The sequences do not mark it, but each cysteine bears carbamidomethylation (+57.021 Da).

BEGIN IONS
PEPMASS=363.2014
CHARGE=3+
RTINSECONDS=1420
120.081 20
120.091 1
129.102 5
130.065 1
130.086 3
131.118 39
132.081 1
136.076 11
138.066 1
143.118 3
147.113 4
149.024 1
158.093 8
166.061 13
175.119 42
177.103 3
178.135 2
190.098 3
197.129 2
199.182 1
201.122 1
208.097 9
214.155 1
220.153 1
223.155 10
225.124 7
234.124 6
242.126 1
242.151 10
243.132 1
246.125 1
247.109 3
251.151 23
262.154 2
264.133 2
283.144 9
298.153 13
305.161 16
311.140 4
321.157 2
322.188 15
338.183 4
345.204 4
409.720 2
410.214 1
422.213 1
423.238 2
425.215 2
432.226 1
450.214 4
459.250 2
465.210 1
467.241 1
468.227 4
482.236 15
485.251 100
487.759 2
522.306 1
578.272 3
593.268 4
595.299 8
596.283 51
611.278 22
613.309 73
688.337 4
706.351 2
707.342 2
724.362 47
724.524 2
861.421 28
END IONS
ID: IIHLEGSYR (99%)
Monoisotopic mass: 1086.5822 Da
Precursor mass error: +0.2 ppm
Cleavages seen: 8 of 8
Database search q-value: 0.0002
Source protein: Cingulin-like protein 1 (CGNL1, Q0VF96)
Taxon: Homo sapiens
Precursor neutral mass: 1086.582 Da
Residues whose order the peaks leave open: none
Ion assignments:
m/z 136.076: immonium Y
m/z 158.093: y1-NH3
m/z 175.119: y1
m/z 199.182: a2
m/z 242.126: y6^3
m/z 321.157: y2-NH3
m/z 338.183: y2
m/z 422.213: y7-H2O^2
m/z 425.215: y3
m/z 465.210: y4-NH3
m/z 482.236: y4
m/z 487.759: y8^2
m/z 593.268: y5-H2O
m/z 611.278: y5
m/z 706.351: y6-H2O
m/z 707.342: y6-NH3
m/z 724.362: y6
m/z 861.421: y7

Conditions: The sample analysed here came from Homo sapiens. Experimental condition: material: laser-microdissected glomeruli (FFPE kidney biopsy). Enzyme used for proteolysis: trypsin.